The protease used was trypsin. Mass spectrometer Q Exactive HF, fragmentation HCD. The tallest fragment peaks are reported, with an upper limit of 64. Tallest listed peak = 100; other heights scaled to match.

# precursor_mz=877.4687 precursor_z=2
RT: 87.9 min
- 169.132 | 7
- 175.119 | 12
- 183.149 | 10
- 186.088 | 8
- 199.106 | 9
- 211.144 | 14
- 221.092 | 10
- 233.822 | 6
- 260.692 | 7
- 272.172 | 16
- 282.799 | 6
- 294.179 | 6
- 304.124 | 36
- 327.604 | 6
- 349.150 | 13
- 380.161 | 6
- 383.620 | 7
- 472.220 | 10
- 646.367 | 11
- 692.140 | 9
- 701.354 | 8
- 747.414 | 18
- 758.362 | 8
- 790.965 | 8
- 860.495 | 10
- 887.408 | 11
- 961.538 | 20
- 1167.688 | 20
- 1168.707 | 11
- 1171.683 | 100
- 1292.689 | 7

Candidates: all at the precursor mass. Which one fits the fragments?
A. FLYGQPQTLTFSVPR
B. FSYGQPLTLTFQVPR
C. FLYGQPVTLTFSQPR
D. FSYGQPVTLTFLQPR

B, that is, FSYGQPLTLTFQVPR. Matched b and y fragment ions: 2 for A, 7 for B, 2 for C and 3 for D.

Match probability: 0.99
Fragment ions:
y1	175.119
internal PL-CO	183.149
internal GQ	186.088
internal PL	211.144
internal YG	221.092
y2	272.172
internal YGQ	349.150
b3-H2O	380.161
y5	646.367
y6	747.414
y7	860.495
y8	961.538
y10	1171.683